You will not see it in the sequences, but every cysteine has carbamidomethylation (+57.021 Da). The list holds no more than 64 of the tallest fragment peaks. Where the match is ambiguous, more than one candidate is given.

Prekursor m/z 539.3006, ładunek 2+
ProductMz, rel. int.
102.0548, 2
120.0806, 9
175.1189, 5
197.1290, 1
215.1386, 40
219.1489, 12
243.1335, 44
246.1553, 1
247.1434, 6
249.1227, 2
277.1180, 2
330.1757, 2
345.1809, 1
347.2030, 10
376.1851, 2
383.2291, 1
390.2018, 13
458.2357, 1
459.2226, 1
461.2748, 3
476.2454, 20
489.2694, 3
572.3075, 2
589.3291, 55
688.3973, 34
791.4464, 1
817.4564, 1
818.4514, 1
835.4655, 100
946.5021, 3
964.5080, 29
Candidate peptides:
  IEFVIETAR - 0.99
Modifications: none
Elemental formula: C49H80N12O15
Calculated monoisotopic mass: 1076.5866 Da
Bonds covered: 8 of 8
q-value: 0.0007
Neutral mass: 1076.587 Da
Fragment annotation: 175.1189 -> y1; 246.1553 -> y2; 347.2030 -> y3; 476.2454 -> y4; 589.3291 -> y5; 688.3973 -> y6; 835.4655 -> y7; 964.5080 -> y8; 243.1335 -> b2; 390.2018 -> b3; 489.2694 -> b4; 330.1757 -> y3-NH3; 458.2357 -> y4-H2O; 459.2226 -> y4-NH3; 572.3075 -> y5-NH3; 817.4564 -> y7-H2O; 946.5021 -> y8-H2O; 215.1386 -> a2; 461.2748 -> a4; 219.1489 -> int. FV-CO; 247.1434 -> int. FV; 249.1227 -> int. EF-CO; 277.1180 -> int. EF; 376.1851 -> int. EFV; 102.0548 -> immonium E; 120.0806 -> immonium F

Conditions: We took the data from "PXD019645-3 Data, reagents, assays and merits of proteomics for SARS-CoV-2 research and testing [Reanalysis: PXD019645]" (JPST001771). Sample conditions: material: cells. The protease used was trypsin. Instrument = Orbitrap Fusion Lumos.